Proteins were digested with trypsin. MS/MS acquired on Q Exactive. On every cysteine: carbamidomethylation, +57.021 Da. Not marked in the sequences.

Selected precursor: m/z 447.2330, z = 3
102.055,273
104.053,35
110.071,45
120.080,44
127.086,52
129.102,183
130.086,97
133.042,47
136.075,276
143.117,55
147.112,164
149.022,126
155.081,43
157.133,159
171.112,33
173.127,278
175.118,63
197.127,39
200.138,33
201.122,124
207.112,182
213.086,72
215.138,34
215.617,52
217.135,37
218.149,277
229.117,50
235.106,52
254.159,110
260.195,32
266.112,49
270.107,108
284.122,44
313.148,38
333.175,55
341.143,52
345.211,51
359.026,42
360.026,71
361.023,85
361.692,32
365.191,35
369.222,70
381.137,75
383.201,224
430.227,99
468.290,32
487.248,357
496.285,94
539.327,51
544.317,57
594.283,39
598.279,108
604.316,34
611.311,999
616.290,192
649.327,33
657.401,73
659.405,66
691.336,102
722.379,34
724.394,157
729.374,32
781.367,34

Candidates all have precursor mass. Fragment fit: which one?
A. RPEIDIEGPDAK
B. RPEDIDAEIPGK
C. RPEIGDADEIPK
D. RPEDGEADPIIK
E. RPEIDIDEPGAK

Best fit: A

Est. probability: 99%
Ions assigned:
  102.055 E immonium
  127.086 internal GP-CO
  129.102 y_1-H2O+
  130.086 y_1-NH3+
  147.112 y_1+
  155.081 internal GP
  200.138 y_2-H2O+
  201.122 y_2-NH3+
  213.086 internal PD
  215.617 y_4++
  218.149 y_2+
  229.117 internal ID
  254.159 b_2+
  266.112 internal EGP-H2O
  270.107 internal GPD
  284.122 internal EGP
  333.175 y_3+
  341.143 internal GPDA
  365.191 y_7++
  383.201 b_3+
  430.227 y_4+
  468.290 a_4+
  487.248 y_5+
  496.285 b_4+
  594.283 b_5-NH3+
  598.279 y_6-H2O+
  611.311 b_5+
  616.290 y_6+
  724.394 b_6+
  729.374 y_7+